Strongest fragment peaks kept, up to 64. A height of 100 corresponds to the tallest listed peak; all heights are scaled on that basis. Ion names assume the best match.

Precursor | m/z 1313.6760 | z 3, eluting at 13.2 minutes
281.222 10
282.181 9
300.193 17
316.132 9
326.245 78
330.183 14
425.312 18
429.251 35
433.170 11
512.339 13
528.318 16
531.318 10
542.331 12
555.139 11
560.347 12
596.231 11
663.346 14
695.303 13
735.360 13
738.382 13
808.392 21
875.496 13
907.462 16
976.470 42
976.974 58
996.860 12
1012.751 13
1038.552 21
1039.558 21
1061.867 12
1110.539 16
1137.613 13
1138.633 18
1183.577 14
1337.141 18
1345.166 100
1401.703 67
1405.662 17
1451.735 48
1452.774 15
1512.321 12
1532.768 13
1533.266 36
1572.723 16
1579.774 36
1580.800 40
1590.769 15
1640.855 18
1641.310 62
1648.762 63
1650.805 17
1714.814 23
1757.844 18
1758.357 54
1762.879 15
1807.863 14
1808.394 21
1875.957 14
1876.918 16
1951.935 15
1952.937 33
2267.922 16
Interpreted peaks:
663.346: y5
1579.774: y12
1807.863: y14 +LD
1951.935: y16 +GS
976.470: y16++
1345.166: y23++
1401.703: y24++ +L
1532.768: y26++ +YV
1757.844: y30++
326.245: b3 +LVI
425.312: b4 +V
512.339: b5 +S
875.496: b8 +FTD
1038.552: b9 +Y
1137.613: b10 +V
1876.918: y15-H2O
282.181: internal IVS-H2O
300.193: internal IVS
976.974: y16++ isotope
1039.558: b9 isotope
1533.266: y26++ isotope
1758.357: y30++ isotope
1952.937: y16 isotope
Candidate: LVIVSFTDYVLPNLALNDGSLDANYFQHRPYLDR (strong, 90%)
PTMs: none | Molecular formula: C181H272N46O53 | Theoretical neutral mass: 3938.0003 Da | Mass error: +1.5 ppm | Matched intensity: 49% | Bonds covered: 11 of 33

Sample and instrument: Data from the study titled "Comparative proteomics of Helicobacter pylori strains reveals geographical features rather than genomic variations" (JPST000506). Enzyme: trypsin.